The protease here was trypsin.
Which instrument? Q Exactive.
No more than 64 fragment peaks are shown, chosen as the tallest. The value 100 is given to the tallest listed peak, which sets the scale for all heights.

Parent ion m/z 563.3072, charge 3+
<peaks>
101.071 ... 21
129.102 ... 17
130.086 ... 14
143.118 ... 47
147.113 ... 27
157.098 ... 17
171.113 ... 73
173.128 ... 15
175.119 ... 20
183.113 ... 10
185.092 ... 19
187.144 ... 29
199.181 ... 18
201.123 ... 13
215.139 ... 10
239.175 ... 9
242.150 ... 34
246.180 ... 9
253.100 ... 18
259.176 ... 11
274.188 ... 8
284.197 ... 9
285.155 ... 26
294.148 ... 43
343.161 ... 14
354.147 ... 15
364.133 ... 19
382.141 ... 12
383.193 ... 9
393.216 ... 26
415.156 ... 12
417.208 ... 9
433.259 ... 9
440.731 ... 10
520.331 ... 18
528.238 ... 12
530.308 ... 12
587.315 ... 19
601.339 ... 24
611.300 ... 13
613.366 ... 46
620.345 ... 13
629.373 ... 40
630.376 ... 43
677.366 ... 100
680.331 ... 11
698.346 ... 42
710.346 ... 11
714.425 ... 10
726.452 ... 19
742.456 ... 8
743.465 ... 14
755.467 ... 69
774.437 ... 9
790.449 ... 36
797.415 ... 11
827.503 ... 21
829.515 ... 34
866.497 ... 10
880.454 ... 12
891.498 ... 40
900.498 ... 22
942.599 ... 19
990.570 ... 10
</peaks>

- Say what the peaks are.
  y1 147.113; y2 294.148; y3 393.216; y5 620.345; y6 677.366; y7 790.449; y8 891.498; y9 990.570; b2 171.113; b3 284.197; b8 698.346; b9 797.415; y1-18 129.102; y1-17 130.086; y6-64 613.366; y7-64 726.452; y8-64 827.503; b8-18 680.331; b10-18 880.454; a2 143.118; int(ALG) 242.150; int(GQV) 285.155; int(LGGD) 343.161; imm. Q 101.071

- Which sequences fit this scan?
  1) VALGGDGQVTLGNIVM(ox)K | 99%

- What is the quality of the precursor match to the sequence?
  Calculated m/z: 563.3064; error: +1.4 ppm.

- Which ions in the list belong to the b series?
  b2, b3, b8 and b9.

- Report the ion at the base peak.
  Ion: y6. m/z: 677.366. Corresponds to the last 6 residues (GNIVMK), charge 1+.